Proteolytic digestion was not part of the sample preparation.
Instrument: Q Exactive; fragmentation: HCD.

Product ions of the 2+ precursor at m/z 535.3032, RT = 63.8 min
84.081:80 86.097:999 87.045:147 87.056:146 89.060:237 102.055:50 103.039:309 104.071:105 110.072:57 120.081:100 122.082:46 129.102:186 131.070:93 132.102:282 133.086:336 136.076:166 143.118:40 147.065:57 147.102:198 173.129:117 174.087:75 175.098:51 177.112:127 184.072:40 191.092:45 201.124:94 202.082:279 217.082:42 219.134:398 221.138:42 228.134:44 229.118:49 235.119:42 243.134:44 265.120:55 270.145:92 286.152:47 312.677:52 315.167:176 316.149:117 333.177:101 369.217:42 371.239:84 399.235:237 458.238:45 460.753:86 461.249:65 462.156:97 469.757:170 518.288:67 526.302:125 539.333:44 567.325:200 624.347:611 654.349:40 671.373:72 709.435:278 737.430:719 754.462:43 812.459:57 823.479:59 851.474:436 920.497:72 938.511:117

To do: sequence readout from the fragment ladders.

The precursor's neutral mass is 1068.592 Da, given m/z 535.3032 and charge 2+.

y ladder, starting at 19.018 for water plus a proton, read from the C-terminus:
y1 132.102: +113.084 = L/I
y2 219.134: +87.032 = S
y3 333.177: +114.043 = N
y(n) 671.373: +338.196 = an unread stretch
Last y ion to MH+: 398.23 = an unread stretch

We read the b series from the N-terminus, starting from a proton (1.007):
b2 286.152: +285.145 = a gap consistent with E + R, or V + W
b3 399.235: +113.083 = L/I
b5 567.325: +168.090 = a gap consistent with A + P
b6 624.347: +57.022 = G
b7 737.430: +113.083 = L/I
b8 851.474: +114.044 = N
b9 938.511: +87.037 = S
Remainder from the last b ion to MH+ minus water: 113.08 = L/I

The steps fix <gap 285.145>L<gap 168.090>GLNSL, where a mass stands for residues that they leave open. Any L could be I.

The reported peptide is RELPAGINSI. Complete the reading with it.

285.145 = RE (calculated 285.144)
168.090 = PA (calculated 168.090)
The whole peptide comes to 1068.593 Da, against 1068.592 measured.

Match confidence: 99%
Fragment assignments: 86.097 (imm. L/I) | 87.056 (imm. N) | 102.055 (imm. E) | 132.102 (y_1) | 174.087 (int. NS-CO) | 184.072 (int. NS-H2O) | 201.124 (y_2-H2O) | 202.082 (int. NS) | 219.134 (y_2) | 228.134 (int. IN) | 243.134 (int. EL) | 286.152 (b_2) | 312.677 (b_6²⁺) | 315.167 (y_3-H2O) | 316.149 (y_3-NH3) | 333.177 (y_3) | 369.217 (b_7²⁺) | 371.239 (a_3) | 399.235 (b_3) | 460.753 (b_9-H2O²⁺) | 469.757 (b_9²⁺) | 526.302 (p-H2O²⁺) | 539.333 (a_5) | 567.325 (b_5) | 624.347 (b_6) | 654.349 (y_7-NH3) | 671.373 (y_7) | 709.435 (a_7) | 737.430 (b_7) | 823.479 (a_8) | 851.474 (b_8) | 920.497 (b_9-H2O) | 938.511 (b_9)